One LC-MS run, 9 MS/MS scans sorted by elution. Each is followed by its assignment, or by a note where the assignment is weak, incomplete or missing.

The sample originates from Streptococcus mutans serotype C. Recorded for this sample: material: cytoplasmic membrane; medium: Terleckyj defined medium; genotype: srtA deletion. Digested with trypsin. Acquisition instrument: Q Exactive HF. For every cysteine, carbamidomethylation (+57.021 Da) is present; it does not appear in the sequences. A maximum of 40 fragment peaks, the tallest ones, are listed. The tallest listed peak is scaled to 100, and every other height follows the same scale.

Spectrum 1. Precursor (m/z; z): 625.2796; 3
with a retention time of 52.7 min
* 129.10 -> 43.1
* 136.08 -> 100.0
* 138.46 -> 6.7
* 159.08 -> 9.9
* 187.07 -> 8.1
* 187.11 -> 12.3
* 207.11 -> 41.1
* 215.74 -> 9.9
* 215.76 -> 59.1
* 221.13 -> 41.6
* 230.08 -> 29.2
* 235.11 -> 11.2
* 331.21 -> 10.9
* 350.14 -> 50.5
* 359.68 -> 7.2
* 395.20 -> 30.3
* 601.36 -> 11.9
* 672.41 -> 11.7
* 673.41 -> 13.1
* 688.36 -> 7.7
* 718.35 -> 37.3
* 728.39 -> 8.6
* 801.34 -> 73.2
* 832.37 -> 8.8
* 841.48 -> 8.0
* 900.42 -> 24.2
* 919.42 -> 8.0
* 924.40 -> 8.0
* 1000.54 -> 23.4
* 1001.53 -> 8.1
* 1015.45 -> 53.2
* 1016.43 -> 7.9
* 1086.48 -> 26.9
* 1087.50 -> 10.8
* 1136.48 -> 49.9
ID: DAIYM[Oxidation]KPDFSDEDGVR
Probability correct: 0.90
Mods: oxidation on M5
Molecular formula: C80H120N20O30S
Calculated monoisotopic mass: 1872.8200 Da
Cleavages seen: 4 of 15
Annotated peaks: 331.21 -> y3 | 924.40 -> y8 | 1136.48 -> y10 | 187.07 -> b2 | 159.08 -> a2 | 350.14 -> int. DFS | 136.08 -> imm(Y)

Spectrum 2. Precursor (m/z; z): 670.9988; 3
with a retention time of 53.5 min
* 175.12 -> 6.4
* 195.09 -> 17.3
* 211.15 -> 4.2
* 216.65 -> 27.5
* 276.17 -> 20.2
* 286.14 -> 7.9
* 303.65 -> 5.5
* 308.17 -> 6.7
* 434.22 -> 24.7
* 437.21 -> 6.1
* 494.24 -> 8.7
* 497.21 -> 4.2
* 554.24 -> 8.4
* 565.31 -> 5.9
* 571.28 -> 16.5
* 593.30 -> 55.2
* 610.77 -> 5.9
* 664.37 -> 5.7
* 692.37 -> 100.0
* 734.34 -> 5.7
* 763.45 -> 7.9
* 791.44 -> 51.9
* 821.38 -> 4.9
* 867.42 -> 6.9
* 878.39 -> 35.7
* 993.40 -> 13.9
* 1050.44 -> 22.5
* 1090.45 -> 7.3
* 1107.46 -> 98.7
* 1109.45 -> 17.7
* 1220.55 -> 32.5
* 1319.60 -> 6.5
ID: HGIEGVVVIGGDGSYHGAMR
Probability correct: 0.99
Mods: none
Molecular formula: C86H135N27O27S
Calculated monoisotopic mass: 2009.9741 Da
Cleavages seen: 16 of 19
Annotated peaks: 175.12 -> y1 | 434.22 -> y4 | 571.28 -> y5 | 286.14 -> y5^2 | 734.34 -> y6 | 821.38 -> y7 | 878.39 -> y8 | 497.21 -> y9^2 | 1050.44 -> y10 | 1107.46 -> y11 | 554.24 -> y11^2 | 1220.55 -> y12 | 610.77 -> y12^2 | 1319.60 -> y13 | 195.09 -> b2 | 308.17 -> b3 | 437.21 -> b4 | 494.24 -> b5 | 593.30 -> b6 | 692.37 -> b7 | 791.44 -> b8 | 1090.45 -> y11-NH3 | 565.31 -> a6 | 763.45 -> a8

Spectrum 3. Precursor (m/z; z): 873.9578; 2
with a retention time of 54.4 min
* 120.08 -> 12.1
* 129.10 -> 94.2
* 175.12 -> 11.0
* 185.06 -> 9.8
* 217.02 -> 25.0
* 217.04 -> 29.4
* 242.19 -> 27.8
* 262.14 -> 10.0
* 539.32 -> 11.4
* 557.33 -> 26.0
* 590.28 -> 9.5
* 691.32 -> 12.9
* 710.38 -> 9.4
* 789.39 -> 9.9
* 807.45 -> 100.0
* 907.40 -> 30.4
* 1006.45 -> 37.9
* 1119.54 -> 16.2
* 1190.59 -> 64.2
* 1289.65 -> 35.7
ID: TDLKVAIVTDTGGVDDK
Probability correct: 0.99
Mods: none
Molecular formula: C74H127N19O29
Calculated monoisotopic mass: 1745.9047 Da
Cleavages seen: 8 of 16
Annotated peaks: 262.14 -> y2 | 590.28 -> y6 | 691.32 -> y7 | 907.40 -> y9 | 1006.45 -> y10 | 1119.54 -> y11 | 1190.59 -> y12 | 1289.65 -> y13 | 557.33 -> b5 | 129.10 -> y1-H2O | 539.32 -> b5-H2O | 242.19 -> int. LK

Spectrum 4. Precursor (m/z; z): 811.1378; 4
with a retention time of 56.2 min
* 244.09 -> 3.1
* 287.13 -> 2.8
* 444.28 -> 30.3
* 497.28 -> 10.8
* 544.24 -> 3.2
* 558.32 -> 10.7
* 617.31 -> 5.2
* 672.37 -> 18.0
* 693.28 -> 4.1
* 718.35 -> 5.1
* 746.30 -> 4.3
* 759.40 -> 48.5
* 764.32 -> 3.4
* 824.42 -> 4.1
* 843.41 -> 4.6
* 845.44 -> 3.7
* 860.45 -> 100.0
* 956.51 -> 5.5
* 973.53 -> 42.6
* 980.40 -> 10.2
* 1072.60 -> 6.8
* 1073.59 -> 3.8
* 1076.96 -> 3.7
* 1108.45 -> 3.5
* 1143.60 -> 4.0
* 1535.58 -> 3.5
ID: YGTGANEATDQGSEATKTQGMAVITSNNPSLK
Probability correct: 0.90
Mods: none
Molecular formula: C133H217N39O53S
Calculated monoisotopic mass: 3240.5205 Da
Cleavages seen: 11 of 31
Annotated peaks: 444.28 -> y4 | 558.32 -> y5 | 672.37 -> y6 | 759.40 -> y7 | 860.45 -> y8 | 973.53 -> y9 | 1072.60 -> y10 | 693.28 -> b7 | 764.32 -> b8 | 980.40 -> b10 | 1108.45 -> b11 | 843.41 -> y8-NH3 | 956.51 -> y9-NH3 | 746.30 -> b8-H2O | 1076.96 -> b22-NH3^2 | 244.09 -> int. NE | 287.13 -> int. TQG

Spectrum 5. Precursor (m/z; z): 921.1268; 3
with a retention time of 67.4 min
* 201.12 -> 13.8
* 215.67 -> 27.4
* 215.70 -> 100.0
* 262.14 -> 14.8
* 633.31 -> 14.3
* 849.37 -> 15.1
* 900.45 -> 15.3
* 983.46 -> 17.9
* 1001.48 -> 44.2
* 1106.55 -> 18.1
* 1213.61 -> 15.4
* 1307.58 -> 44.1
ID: DLGTQKEQTIVIQSNSGLTDEEIDK
Probability correct: 0.90
Mods: none
Molecular formula: C115H193N31O47
Calculated monoisotopic mass: 2760.3665 Da
Cleavages seen: 7 of 24
Annotated peaks: 262.14 -> y2 | 633.31 -> y5 | 849.37 -> y7 | 1307.58 -> y12 | 900.45 -> b8 | 1001.48 -> b9 | 1213.61 -> b11 | 983.46 -> b9-H2O | 201.12 -> a2

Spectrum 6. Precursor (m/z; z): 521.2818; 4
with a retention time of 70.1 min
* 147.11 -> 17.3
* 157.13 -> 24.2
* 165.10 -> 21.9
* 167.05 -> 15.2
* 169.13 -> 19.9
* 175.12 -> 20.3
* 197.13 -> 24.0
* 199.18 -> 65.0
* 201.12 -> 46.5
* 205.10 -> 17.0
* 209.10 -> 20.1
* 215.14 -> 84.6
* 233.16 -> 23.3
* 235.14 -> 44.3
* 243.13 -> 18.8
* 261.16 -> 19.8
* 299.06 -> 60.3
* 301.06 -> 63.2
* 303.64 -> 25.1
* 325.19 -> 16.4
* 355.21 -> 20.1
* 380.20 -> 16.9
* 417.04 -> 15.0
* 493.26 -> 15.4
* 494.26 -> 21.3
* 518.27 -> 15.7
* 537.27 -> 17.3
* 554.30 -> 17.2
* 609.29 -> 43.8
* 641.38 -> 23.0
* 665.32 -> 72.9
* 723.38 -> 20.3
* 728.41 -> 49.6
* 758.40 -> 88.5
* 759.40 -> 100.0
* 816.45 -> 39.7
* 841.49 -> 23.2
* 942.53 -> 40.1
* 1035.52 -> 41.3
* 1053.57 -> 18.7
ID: KASYSQYALQTLSPHFLK
Probability correct: 0.90
Mods: none
Molecular formula: C97H148N24O27
Calculated monoisotopic mass: 2081.0946 Da
Cleavages seen: 6 of 17
Annotated peaks: 147.11 -> y1 | 641.38 -> y5 | 728.41 -> y6 | 841.49 -> y7 | 942.53 -> y8 | 665.32 -> b6 | 1053.57 -> y9-NH3

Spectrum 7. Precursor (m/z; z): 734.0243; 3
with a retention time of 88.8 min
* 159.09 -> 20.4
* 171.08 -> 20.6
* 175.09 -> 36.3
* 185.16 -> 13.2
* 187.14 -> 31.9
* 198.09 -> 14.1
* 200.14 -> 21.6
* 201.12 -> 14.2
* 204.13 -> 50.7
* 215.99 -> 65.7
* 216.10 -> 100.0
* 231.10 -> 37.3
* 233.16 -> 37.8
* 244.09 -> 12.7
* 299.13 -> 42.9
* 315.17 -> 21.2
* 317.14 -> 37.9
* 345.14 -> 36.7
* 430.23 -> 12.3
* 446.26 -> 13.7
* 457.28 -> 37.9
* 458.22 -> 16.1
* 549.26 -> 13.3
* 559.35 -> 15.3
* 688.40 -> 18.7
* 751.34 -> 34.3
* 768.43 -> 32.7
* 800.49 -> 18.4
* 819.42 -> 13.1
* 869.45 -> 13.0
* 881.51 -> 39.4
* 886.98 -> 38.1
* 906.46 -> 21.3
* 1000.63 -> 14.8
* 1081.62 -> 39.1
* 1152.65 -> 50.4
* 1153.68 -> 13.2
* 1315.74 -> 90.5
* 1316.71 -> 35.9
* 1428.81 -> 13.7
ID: ADKFSW[Oxidation]ISTGGGASMELLEGK
Probability correct: 0.75
Alternatives: ADKFSWISTGGGASM[Oxidation]ELLEGK [0.10]
These differ only in where the modification sits.
Annotated peaks under the best match: 204.13 -> y2 | 446.26 -> y4 | 559.35 -> y5 | 688.40 -> y6 | 819.42 -> y7 | 906.46 -> y8 | 315.17 -> b3 | 549.26 -> b5 | 751.34 -> b6 | 159.09 -> imm(W)

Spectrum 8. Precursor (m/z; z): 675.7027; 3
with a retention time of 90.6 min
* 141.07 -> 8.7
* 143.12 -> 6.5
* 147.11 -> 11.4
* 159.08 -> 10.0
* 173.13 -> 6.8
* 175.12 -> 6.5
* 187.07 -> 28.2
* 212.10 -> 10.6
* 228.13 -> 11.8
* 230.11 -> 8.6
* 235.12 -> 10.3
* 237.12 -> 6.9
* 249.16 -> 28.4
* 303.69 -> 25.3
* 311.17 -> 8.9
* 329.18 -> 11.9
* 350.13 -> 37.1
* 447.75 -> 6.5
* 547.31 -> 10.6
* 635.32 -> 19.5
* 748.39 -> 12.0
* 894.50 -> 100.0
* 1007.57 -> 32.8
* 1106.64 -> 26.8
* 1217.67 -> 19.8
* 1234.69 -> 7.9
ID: GEYLGATVQVIPHITDALK
Probability correct: 0.90
Mods: none
Molecular formula: C92H149N23O28
Calculated monoisotopic mass: 2024.0942 Da
Cleavages seen: 8 of 18
Annotated peaks: 147.11 -> y1 | 547.31 -> y5 | 894.50 -> y8 | 447.75 -> y8^2 | 1007.57 -> y9 | 1106.64 -> y10 | 1234.69 -> y11 | 187.07 -> b2 | 350.13 -> b3 | 1217.67 -> y11-NH3 | 159.08 -> a2 | 212.10 -> int. GAT-H2O | 228.13 -> int. VQ | 230.11 -> int. GAT | 235.12 -> int. PH | 311.17 -> int. TVQ-H2O | 329.18 -> int. TVQ

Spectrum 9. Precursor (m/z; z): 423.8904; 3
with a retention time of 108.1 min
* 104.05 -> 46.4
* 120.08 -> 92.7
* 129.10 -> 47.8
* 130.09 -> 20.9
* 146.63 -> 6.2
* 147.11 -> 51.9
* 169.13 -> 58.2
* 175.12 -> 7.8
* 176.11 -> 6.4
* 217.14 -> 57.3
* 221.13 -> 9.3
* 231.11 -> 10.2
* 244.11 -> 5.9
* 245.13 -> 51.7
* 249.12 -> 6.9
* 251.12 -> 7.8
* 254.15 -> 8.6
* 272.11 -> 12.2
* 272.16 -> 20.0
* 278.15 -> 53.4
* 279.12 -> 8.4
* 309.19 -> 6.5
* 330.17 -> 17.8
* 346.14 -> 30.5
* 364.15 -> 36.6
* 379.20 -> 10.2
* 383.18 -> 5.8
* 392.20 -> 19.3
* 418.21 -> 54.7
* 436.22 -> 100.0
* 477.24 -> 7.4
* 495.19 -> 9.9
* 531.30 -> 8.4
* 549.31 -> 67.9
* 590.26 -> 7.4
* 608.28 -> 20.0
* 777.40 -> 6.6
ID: LMFTDILGTMK
Probability correct: 0.99
Mods: none
Molecular formula: C57H96N12O16S2
Calculated monoisotopic mass: 1268.6509 Da
Cleavages seen: 8 of 10
Annotated peaks: 147.11 -> y1 | 278.15 -> y2 | 379.20 -> y3 | 436.22 -> y4 | 549.31 -> y5 | 245.13 -> b2 | 392.20 -> b3 | 608.28 -> b5 | 129.10 -> y1-H2O | 130.09 -> y1-NH3 | 531.30 -> y5-H2O | 590.26 -> b5-H2O | 217.14 -> a2 | 418.21 -> prec-NH3^3 | 221.13 -> int. FT-CO | 231.11 -> int. FT-H2O | 249.12 -> int. FT | 251.12 -> int. MF-CO | 254.15 -> int. LGT-H2O | 272.16 -> int. LGT | 279.12 -> int. MF | 330.17 -> int. TDI | 346.14 -> int. FTD-H2O | 364.15 -> int. FTD | 477.24 -> int. FTDI | 495.19 -> int. MFTD | 104.05 -> imm(M) | 120.08 -> imm(F)